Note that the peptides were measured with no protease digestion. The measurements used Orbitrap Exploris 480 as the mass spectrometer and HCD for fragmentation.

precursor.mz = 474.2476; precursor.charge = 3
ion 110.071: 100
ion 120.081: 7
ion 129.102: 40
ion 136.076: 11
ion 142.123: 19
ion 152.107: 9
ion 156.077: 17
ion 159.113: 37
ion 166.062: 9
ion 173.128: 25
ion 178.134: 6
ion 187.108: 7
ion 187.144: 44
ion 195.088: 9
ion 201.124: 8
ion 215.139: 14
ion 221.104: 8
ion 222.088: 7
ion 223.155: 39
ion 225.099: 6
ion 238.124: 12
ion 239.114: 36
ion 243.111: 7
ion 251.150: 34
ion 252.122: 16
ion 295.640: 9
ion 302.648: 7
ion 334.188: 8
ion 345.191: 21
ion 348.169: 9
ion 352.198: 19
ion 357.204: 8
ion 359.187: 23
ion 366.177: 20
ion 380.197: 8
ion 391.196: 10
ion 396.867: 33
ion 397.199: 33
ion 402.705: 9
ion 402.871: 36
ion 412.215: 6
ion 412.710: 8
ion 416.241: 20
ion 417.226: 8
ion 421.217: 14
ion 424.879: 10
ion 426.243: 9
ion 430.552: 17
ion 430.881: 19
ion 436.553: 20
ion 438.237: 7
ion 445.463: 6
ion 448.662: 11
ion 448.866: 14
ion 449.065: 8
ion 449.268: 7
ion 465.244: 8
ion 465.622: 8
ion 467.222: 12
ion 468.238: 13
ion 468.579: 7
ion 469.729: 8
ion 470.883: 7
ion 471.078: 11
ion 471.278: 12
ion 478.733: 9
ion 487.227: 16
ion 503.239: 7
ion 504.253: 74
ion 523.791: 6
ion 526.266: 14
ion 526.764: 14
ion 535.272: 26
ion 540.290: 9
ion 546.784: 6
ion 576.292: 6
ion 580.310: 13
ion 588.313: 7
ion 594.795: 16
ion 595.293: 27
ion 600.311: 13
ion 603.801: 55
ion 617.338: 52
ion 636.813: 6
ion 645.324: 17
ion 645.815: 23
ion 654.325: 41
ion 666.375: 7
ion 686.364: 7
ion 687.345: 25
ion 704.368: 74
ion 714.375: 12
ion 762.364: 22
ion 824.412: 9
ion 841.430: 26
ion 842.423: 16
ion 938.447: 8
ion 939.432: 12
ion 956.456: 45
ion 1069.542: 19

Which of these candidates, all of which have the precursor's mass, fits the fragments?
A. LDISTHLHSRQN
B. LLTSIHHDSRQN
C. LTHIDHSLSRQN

LTHIDHSLSRQN, choice C.

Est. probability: 0.99
Peak labels:
m/z 417.23: y3
m/z 504.25: y4
m/z 617.34: y5
m/z 704.37: y6
m/z 841.43: y7
m/z 421.22: y7++
m/z 956.46: y8
m/z 478.73: y8++
m/z 1069.54: y9
m/z 535.27: y9++
m/z 603.80: y10++
m/z 402.87: y10+++
m/z 654.33: y11++
m/z 436.55: y11+++
m/z 215.14: b2
m/z 352.20: b3
m/z 580.31: b5
m/z 359.19: b6++
m/z 402.71: b7++
m/z 243.11: y2-H2O
m/z 487.23: y4-NH3
m/z 600.31: y5-NH3
m/z 686.36: y6-H2O
m/z 687.35: y6-NH3
m/z 824.41: y7-NH3
m/z 412.22: y7-H2O++
m/z 412.71: y7-NH3++
m/z 938.45: y8-H2O
m/z 939.43: y8-NH3
m/z 469.73: y8-H2O++
m/z 526.27: y9-H2O++
m/z 526.76: y9-NH3++
m/z 594.80: y10-H2O++
m/z 595.29: y10-NH3++
m/z 645.32: y11-H2O++
m/z 645.82: y11-NH3++
m/z 334.19: b3-H2O
m/z 187.14: a2
m/z 468.24: precursor-H2O+++
m/z 468.58: precursor-NH3+++
m/z 173.13: internal SL-CO
m/z 201.12: internal SL
m/z 221.10: internal TH-H2O
m/z 223.16: internal HI-CO
m/z 225.10: internal HS
m/z 239.11: internal TH
m/z 251.15: internal HI
m/z 366.18: internal HID
m/z 467.22: internal THID
m/z 503.24: internal HIDH
m/z 110.07: immonium H